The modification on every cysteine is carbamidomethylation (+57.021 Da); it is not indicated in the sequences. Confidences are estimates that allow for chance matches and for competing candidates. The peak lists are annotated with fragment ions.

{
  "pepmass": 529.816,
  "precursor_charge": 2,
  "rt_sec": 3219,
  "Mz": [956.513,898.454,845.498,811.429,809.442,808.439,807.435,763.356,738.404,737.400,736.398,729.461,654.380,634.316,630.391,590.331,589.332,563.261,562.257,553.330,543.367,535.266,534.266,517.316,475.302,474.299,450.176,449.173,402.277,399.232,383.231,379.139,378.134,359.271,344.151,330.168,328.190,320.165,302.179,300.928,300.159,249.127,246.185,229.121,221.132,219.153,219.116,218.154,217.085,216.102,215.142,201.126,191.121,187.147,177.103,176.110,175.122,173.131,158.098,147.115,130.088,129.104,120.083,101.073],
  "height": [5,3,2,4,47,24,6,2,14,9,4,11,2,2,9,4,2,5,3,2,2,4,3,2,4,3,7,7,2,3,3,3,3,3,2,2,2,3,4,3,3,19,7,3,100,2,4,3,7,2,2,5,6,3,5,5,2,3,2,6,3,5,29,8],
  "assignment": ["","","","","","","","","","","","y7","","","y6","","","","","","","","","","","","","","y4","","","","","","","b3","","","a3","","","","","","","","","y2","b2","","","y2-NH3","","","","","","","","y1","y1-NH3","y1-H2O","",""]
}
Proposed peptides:
* TN[Deamidated]LVLDAIAK (prob. 85%)
Modifications: deamidation on N2
Formula: C47H83N11O16
Explained intensity: 12%
Cleavages seen: 6 of 9
Protein match: Trigger factor (tig, A0A1D2L5E3)
Location: 358-367
Protein's organism: Brochothrix thermosphacta

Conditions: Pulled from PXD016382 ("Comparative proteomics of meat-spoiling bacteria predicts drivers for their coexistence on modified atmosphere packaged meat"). Recorded for this sample: material: bacterial cells; medium: meat simulation medium; time: exponential growth phase. Proteolytic enzyme: trypsin. Which instrument and fragmentation? Q Exactive HF-X and HCD.